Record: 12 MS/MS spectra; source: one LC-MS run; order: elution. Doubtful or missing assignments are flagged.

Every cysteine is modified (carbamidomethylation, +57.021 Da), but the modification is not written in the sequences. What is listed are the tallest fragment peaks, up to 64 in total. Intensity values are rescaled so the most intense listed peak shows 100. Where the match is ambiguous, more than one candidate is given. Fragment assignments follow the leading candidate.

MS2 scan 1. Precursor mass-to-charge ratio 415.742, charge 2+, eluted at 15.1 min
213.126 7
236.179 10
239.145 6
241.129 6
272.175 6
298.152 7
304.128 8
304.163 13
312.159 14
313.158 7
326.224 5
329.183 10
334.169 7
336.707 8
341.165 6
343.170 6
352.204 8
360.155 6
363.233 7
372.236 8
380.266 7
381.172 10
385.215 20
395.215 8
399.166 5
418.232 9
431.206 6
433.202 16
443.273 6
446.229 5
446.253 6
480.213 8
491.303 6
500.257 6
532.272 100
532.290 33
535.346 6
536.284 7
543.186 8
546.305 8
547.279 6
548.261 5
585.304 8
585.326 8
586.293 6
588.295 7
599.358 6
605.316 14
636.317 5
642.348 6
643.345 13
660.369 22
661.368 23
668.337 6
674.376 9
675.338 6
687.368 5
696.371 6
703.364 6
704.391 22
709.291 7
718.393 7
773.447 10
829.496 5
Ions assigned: 304.163 y(2) +ER; 433.202 y(3) +E; 532.272 y(4) +V; 660.369 y(5) +K; 773.447 y(6) +L; 642.348 y(5)-H2O; 643.345 y(5)-NH3; 380.266 b(4)-H2O
Best match: GLKVEER
Confidence in the match: 0.99
Theoretical neutral mass: 829.4658 Da
Cleavages seen: 5 of 6
Organism: Escherichia coli

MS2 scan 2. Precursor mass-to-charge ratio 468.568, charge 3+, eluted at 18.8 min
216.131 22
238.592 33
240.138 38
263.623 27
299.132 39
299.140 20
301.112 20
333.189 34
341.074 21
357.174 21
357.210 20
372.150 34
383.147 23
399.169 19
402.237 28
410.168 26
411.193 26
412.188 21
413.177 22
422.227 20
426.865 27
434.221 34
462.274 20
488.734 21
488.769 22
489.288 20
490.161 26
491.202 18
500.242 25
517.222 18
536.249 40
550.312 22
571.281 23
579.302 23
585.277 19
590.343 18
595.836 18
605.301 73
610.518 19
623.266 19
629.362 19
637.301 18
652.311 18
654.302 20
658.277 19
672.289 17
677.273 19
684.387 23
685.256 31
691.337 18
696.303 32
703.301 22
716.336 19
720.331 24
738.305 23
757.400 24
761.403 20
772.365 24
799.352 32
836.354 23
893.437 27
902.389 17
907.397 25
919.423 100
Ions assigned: 333.189 y(2) +WK; 605.301 y(5) +GTN; 720.331 y(6) +D; 919.423 y(9) +GAA; 357.174 b(4); 536.249 b(12)²⁺; 703.301 y(6)-NH3; 902.389 y(9)-NH3; 637.301 y(13)-NH3²⁺
Best match: LADGKGAADGTNWK
Confidence in the match: 0.55

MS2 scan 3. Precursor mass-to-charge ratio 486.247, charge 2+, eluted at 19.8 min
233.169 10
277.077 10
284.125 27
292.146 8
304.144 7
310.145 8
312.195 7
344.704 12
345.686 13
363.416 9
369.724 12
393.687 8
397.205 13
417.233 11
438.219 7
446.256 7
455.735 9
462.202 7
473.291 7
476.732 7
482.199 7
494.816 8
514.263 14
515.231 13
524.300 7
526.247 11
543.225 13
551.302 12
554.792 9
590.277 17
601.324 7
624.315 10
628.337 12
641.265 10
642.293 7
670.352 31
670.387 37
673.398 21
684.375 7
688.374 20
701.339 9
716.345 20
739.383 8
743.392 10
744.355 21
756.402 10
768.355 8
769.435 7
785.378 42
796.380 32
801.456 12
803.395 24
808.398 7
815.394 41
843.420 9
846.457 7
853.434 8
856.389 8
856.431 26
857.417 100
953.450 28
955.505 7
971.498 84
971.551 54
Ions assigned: 688.374 y(5); 803.395 y(6) +D; 284.125 b(3) +PAD; 397.205 b(4) +L; 526.247 b(5) +E; 641.265 b(6) +D; 670.352 y(5)-H2O; 785.378 y(6)-H2O; 393.687 y(6)-NH3²⁺; 856.431 y(7)-H2O; 857.417 y(7)-NH3
Best match: PADLEDRR
Confidence in the match: 0.95
Theoretical neutral mass: 970.4832 Da
Cleavages seen: 5 of 7
Organism: Escherichia coli

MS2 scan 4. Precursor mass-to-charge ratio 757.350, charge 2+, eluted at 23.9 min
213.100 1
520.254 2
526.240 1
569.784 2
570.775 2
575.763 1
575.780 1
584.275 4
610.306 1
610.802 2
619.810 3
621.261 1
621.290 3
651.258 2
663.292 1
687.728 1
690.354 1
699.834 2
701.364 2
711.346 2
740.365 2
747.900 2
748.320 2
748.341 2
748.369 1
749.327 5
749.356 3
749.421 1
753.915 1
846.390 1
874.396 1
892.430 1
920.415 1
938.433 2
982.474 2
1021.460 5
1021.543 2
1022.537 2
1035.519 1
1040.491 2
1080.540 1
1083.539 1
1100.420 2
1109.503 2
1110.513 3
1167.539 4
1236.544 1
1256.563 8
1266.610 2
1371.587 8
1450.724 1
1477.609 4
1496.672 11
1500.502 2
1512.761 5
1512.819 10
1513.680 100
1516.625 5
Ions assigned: 711.346 y(6); 982.474 y(8) +DR; 699.834 y(12)²⁺; 1021.460 b(9); 1236.544 b(11) +SQ; 748.341 p-H2O²⁺; 1513.680 p
Best match: DSETVDRAFSQMK
Confidence in the match: 0.85
Theoretical neutral mass: 1512.6879 Da
Cleavages seen: 5 of 12
Organism: Escherichia coli

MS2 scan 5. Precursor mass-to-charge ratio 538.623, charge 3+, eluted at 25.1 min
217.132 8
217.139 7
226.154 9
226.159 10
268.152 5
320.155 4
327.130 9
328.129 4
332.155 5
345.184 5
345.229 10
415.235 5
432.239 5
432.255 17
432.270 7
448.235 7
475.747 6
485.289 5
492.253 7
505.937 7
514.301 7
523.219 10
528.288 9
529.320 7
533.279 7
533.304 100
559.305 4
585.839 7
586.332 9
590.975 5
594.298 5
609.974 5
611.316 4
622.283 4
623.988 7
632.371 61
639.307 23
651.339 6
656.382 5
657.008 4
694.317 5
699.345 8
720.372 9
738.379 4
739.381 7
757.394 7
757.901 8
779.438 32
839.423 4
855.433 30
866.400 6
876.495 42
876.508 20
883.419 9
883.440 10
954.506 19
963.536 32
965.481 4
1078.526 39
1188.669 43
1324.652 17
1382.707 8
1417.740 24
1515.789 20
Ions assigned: 345.229 y(3) +GIR; 432.255 y(4) +S; 533.304 y(5) +T; 632.371 y(6) +V; 779.438 y(7) +F; 876.495 y(8) +P; 963.536 y(9) +S; 1188.669 y(11) +PK; 1417.740 y(13) +ND; 757.901 y(14)²⁺ +P; 651.339 b(6); 738.379 b(7) +S; 720.372 b(14)²⁺; 415.235 y(4)-NH3; 585.839 y(11)-H2O²⁺; 586.332 y(11)-NH3²⁺; 965.481 b(9)-NH3; 226.154 int. PK; 327.130 int. PND; 639.307 int. PNDPKS
Best match: VPNDPKSPFVTSGIR
Confidence in the match: 0.99
Theoretical neutral mass: 1612.8573 Da
Cleavages seen: 11 of 14
Organism: Escherichia coli

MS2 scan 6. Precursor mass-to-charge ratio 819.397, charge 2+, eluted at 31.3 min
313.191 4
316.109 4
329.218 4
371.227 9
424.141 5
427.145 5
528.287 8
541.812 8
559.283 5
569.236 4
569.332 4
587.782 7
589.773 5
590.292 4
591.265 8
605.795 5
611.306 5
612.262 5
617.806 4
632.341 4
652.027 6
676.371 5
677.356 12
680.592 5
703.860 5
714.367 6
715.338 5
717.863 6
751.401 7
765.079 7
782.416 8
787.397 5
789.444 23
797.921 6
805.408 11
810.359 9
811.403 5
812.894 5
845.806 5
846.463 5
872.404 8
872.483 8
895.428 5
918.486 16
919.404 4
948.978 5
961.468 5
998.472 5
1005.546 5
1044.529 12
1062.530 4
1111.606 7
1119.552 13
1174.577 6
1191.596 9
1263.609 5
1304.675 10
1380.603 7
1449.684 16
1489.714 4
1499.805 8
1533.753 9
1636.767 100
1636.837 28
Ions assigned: 591.265 y(6); 676.371 b(6); 789.444 b(7) +I; 918.486 b(8) +E; 1263.609 b(11) +ESE; 1449.684 b(13) +GE; 559.283 b(10)-NH3²⁺
Best match: GFKTEIIEESEGEVA
Confidence in the match: 0.90
Theoretical neutral mass: 1636.7832 Da
Cleavages seen: 6 of 14
Organism: Escherichia coli

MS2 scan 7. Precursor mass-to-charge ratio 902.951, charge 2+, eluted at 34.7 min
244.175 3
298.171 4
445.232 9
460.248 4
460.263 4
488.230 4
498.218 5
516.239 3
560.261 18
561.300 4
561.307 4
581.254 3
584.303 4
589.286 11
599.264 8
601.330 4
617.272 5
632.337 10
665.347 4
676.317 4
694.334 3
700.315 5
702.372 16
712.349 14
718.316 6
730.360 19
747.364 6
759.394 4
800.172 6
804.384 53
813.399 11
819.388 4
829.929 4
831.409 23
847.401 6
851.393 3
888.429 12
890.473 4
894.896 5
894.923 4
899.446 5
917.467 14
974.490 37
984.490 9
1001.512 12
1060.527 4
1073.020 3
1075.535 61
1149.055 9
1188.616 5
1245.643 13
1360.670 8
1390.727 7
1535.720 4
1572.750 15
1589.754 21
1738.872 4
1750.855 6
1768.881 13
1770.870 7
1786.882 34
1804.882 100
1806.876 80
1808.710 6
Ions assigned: 460.248 y(4); 561.300 y(5) +T; 632.337 y(6) +A; 747.364 y(7) +D; 804.384 y(8) +G; 917.467 y(9) +L; 974.490 y(10) +G; 1075.535 y(11) +T; 1188.616 y(12) +I; 1245.643 y(13) +G; 1360.670 y(14) +D; 445.232 b(4); 560.261 b(5) +D; 617.272 b(6) +G; 730.360 b(7) +I; 831.409 b(8) +T; 888.429 b(9) +G; 1001.512 b(10) +L; 1572.750 y(16)-H2O; 599.264 b(6)-H2O; 712.349 b(7)-H2O; 813.399 b(8)-H2O; 589.286 a(6); 1804.882 p
Best match: ITTEDGITGLGDATLN(+0.98)GR
Confidence in the match: 0.90
Theoretical neutral mass: 1803.8850 Da
Cleavages seen: 11 of 17
Organism: Escherichia coli

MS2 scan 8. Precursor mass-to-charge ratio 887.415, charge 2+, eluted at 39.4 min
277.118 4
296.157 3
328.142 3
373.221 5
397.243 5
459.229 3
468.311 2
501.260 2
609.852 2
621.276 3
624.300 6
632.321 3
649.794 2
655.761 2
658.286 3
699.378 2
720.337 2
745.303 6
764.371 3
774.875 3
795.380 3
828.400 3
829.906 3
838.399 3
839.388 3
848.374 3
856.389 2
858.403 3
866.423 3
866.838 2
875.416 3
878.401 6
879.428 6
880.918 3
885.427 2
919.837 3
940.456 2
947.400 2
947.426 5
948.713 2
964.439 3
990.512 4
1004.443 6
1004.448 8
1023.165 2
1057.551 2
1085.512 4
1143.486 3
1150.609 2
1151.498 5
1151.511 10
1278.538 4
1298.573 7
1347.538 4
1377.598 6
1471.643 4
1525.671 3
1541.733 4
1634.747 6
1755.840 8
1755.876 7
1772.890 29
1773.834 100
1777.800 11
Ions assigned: 1278.538 y(11); 1377.598 y(12) +V; 795.380 y(14)²⁺ +LV; 397.243 b(4); 1471.643 b(14); 878.401 p-H2O²⁺; 1773.834 p
Best match: PSLVVEDADIDEGMQR
Confidence in the match: 0.40

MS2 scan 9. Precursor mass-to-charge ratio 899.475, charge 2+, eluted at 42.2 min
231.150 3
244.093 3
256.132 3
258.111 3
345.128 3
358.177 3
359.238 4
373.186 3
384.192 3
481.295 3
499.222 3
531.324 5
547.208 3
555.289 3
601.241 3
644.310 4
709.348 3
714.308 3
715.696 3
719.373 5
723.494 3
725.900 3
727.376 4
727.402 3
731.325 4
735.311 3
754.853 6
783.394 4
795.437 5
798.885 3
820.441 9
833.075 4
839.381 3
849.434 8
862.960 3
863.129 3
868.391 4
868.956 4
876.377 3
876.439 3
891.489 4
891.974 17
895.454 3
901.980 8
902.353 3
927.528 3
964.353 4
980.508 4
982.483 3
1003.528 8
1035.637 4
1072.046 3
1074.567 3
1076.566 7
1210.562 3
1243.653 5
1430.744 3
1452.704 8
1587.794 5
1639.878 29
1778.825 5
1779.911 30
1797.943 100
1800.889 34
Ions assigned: 531.324 y(5); 719.373 y(7) +GM; 1003.528 y(10) +NAV; 1074.567 y(11) +A; 1639.878 y(17); 820.441 y(17)²⁺; 256.132 b(3) +TGP; 795.437 b(9); 980.508 b(11) +NA; 1797.943 p
Best match: TGPLGQGIANAVGMAIAEK
Confidence in the match: 0.70

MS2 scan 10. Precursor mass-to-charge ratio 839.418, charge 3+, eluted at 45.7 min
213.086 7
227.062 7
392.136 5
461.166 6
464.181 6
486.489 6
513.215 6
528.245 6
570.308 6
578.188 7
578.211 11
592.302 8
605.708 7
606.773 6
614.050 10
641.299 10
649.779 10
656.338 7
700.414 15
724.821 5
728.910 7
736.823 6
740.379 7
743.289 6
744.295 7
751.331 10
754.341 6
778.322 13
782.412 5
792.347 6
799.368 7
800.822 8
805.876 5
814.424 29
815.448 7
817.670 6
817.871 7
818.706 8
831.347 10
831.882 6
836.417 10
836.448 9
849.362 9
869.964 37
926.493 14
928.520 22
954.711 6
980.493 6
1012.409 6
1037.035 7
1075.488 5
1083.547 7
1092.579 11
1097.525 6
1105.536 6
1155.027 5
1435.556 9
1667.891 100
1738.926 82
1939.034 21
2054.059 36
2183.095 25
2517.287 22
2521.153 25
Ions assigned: 700.414 y(6); 815.448 y(7) +D; 928.520 y(8) +I; 1667.891 y(14); 1738.926 y(15) +A; 869.964 y(15)²⁺; 926.493 y(16)²⁺ +L; 1939.034 y(17) +S; 2054.059 y(18) +D; 2183.095 y(19) +E; 578.211 b(5); 778.322 b(7) +SL; 849.362 b(8) +A; 1083.547 y(19)-NH3²⁺; 831.347 b(8)-H2O; 736.823 b(13)-NH3²⁺; 213.086 int. PD; 641.299 int. PDWNK
Best match: ADFEDSLAPDWNKVIDGQINLR
Confidence in the match: 0.90
Theoretical neutral mass: 2515.2343 Da
Cleavages seen: 9 of 21
Organism: Escherichia coli

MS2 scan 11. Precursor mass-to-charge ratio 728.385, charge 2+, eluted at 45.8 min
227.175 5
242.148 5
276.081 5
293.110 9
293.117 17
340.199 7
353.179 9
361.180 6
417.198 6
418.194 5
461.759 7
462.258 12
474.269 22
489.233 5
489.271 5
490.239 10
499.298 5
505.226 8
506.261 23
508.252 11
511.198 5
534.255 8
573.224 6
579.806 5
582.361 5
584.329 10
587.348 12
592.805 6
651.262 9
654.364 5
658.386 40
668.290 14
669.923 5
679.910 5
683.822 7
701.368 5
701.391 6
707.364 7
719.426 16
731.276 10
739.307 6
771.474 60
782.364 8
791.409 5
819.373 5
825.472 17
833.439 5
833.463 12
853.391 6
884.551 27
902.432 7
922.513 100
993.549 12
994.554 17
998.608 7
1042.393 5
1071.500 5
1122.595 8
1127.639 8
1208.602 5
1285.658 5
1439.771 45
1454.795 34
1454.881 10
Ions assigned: 340.199 y(3) +HIA; 825.472 y(8); 922.513 y(9) +P; 461.759 y(9)²⁺; 993.549 y(10) +A; 1122.595 y(11) +E; 1285.658 y(12) +Y; 534.255 b(5); 819.373 b(8) +PGM; 506.261 a(5)
Best match: GIYEAPGMALLHIA
Confidence in the match: 0.99
Theoretical neutral mass: 1454.7592 Da
Cleavages seen: 7 of 13
Organism: Escherichia coli

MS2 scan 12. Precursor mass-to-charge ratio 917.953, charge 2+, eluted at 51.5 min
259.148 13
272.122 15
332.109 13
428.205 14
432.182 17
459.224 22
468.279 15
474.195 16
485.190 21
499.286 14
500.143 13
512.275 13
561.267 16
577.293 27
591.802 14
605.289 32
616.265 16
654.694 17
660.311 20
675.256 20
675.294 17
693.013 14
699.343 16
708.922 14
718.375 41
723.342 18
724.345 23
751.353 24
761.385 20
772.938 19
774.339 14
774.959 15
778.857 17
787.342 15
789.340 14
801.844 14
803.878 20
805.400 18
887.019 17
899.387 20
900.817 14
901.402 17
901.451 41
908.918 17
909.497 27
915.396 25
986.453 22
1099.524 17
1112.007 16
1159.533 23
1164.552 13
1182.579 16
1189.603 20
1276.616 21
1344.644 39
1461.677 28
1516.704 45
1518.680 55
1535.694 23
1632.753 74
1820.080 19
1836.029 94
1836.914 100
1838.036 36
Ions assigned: 901.451 y(8); 605.289 b(5); 718.375 b(6) +L; 805.400 b(7) +S; 1276.616 b(11); 1632.753 b(14) +DQL; 1099.524 y(10)-H2O; 1461.677 y(13)-NH3; 1159.533 b(10)-H2O; 577.293 a(5)
Best match: IENTFLSEDQVDQLAL
Confidence in the match: 0.70

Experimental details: The study covers Saccharomyces cerevisiae and Escherichia coli str. K-12 substr. W3110. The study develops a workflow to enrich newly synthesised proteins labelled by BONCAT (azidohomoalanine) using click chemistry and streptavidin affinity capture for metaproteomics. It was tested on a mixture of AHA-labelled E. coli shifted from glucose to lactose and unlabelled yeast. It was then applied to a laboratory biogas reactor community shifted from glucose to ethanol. Proteolysis was carried out with trypsin. Run on Bruker Daltonics timsTOF series.